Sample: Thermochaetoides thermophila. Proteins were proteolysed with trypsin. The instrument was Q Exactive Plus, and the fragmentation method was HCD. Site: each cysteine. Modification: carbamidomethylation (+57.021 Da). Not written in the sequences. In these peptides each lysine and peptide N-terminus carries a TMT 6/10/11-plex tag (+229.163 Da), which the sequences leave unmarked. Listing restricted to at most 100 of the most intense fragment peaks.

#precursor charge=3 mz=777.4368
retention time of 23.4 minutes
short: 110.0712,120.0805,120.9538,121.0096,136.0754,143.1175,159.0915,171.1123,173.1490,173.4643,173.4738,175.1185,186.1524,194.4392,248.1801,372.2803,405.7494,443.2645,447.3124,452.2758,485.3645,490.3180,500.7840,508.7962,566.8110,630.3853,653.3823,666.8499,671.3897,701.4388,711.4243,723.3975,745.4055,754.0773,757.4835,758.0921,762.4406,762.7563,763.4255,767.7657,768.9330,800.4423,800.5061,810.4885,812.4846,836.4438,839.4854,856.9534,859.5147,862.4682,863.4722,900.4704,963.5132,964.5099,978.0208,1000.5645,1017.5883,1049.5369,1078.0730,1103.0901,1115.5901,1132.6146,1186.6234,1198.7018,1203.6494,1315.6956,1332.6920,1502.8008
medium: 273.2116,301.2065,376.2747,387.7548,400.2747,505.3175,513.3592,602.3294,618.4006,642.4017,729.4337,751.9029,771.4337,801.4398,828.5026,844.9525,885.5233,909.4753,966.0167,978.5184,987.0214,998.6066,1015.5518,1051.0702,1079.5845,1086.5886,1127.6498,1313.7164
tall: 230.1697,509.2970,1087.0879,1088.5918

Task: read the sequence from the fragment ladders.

The precursor at m/z 777.4368, charge 3+, has a neutral mass of 2329.289 Da.

Reading from the C-terminal end, the y series starts at water plus a proton (19.018):
y1 376.2747: +357.2569 = K(+229.16)
y2 505.3175: +129.0428 = E
y3 618.4006: +113.0831 = L/I
y 1017.5883: +399.1877 = a gap, not read here
y 1132.6146: +115.0263 = D
y 1203.6494: +71.0348 = A
y 1332.6920: +129.0426 = E
y 1502.8008: +170.1088 = perhaps A + V, or G + L/I (order unknown)
MH+ - last y ion: 827.50 = a gap, not read here

b series, read from the N-terminus, beginning at a proton (1.007):
b1 301.2065: +300.1992 = A with the terminal +229.16
b2 400.2747: +99.0682 = V
b3 513.3592: +113.0845 = L/I
b4 642.4017: +129.0425 = E
b5 729.4337: +87.0320 = S
b6 828.5026: +99.0689 = V
b7 885.5233: +57.0207 = G
b8 998.6066: +113.0833 = L/I
b9 1127.6498: +129.0432 = E
b 1313.7164: +186.0666 = perhaps W, or A + D, or E + G (order unknown)

What the steps support is AVLESVGLEAD[gap 399.1877]LEK; they leave the rest open. Each L may be isoleucine.

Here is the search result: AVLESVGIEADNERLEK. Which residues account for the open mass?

399.1877 Da is NER, whose residues add up to 399.187.
Its calculated mass is 2329.289 Da, and the precursor gives 2329.289.

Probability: 99%
What each peak is: int GI-CO = 143.12 | int GI = 171.11 | whole tag = 230.17 | a1 = 273.21 | b1 = 301.21 | a2 = 372.28 | y1 = 376.27 | y4 2+ = 387.75 | b2 = 400.27 | y5 2+ = 452.28 | a3 = 485.36 | y6-NH3 2+ = 500.78 | y2 = 505.32 | y6 2+ = 509.30 | b3 = 513.36 | y7 2+ = 566.81 | y8 2+ = 602.33 | y3 = 618.40 | b4 = 642.40 | y9 2+ = 666.85 | a5 = 701.44 | b5-H2O = 711.42 | y10 2+ = 723.40 | b5 = 729.43 | y11 2+ = 751.90 | y4-NH3 = 757.48 | prec-H2O 3+ = 771.43 | a6 = 800.51 | y12 2+ = 801.44 | b6-H2O = 810.49 | b6 = 828.50 | y13-NH3 2+ = 836.44 | y13 2+ = 844.95 | b14 2+ = 856.95 | b7 = 885.52 | y14-H2O 2+ = 900.47 | y14 2+ = 909.48 | y15 2+ = 966.02 | b16 2+ = 978.02 | b16 2+ M+1 = 978.52 | b8 = 998.61 | y6-NH3 = 1000.56 | y16 2+ = 1015.55 | y6 = 1017.59 | y7-NH3 = 1115.59 | b9 = 1127.65 | y7 = 1132.61 | y8-NH3 = 1186.62 | y8 = 1203.65 | b11 = 1313.72 | y9 = 1332.69 | y11 = 1502.80